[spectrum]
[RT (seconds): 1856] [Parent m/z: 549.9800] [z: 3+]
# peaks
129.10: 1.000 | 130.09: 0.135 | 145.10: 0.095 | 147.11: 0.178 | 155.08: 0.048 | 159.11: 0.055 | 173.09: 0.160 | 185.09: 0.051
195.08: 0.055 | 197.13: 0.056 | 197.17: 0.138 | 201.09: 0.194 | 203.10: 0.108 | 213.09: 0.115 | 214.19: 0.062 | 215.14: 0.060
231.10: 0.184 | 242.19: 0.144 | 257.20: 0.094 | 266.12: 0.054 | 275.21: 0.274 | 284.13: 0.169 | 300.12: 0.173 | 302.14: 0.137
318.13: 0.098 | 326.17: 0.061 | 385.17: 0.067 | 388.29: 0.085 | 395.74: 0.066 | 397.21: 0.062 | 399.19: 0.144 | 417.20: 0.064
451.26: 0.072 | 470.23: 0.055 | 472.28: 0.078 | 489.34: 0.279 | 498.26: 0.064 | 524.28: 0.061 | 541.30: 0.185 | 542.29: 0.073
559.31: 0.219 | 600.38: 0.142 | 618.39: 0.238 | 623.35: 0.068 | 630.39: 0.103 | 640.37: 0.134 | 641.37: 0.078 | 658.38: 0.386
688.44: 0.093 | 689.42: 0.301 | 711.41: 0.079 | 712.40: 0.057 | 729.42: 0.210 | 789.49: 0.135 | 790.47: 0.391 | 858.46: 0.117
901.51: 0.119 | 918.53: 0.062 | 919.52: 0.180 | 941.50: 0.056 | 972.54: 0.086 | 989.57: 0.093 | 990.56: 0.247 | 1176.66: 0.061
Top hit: KITESVAETAQ(deam)TIKK
Estimated probability: 99%
Lower-ranked matches: none in contention
Monoisotopic mass: 1646.9091 Da
Bonds covered: 12 of 14
From protein: Synapse-associated protein 1 (SYAP1, Q96A49)
Residues: 71-85
Species: Homo sapiens
Precursor neutral mass: 1646.918 Da
Ion assignments:
129.10 → y1-18
790.47 → y7
658.38 → b6
689.42 → y6
489.34 → y4
275.21 → y2
990.56 → y9
618.39 → y5
559.31 → b5
729.42 → b7
201.09 → internal AE
541.30 → b5-18
231.10 → internal TE
919.52 → y8
147.11 → y1
300.12 → internal TES-18
284.13 → internal AET-18
173.09 → internal TA
242.19 → b2
600.38 → y5-18
302.14 → internal AET
130.09 → y1-17
640.37 → b6-18
901.51 → y8-18
858.46 → b8
213.09 → internal TE-18
203.10 → internal TE-28
630.39 → a6
318.13 → internal TES
145.10 → internal TA-28
257.20 → y2-18
972.54 → y9-18
388.29 → y3
711.41 → b7-18
472.28 → b4
542.29 → b5-17
451.26 → y8-18^2
395.74 → y7^2
417.20 → internal TESV
214.19 → a2
1176.66 → y11
215.14 → internal IT
712.40 → b7-17
941.50 → b9-18
197.13 → internal IT-18
155.08 → internal TA-18

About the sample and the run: Origin (species): Homo sapiens. enzyme=trypsin. The method of fragmentation was HCD.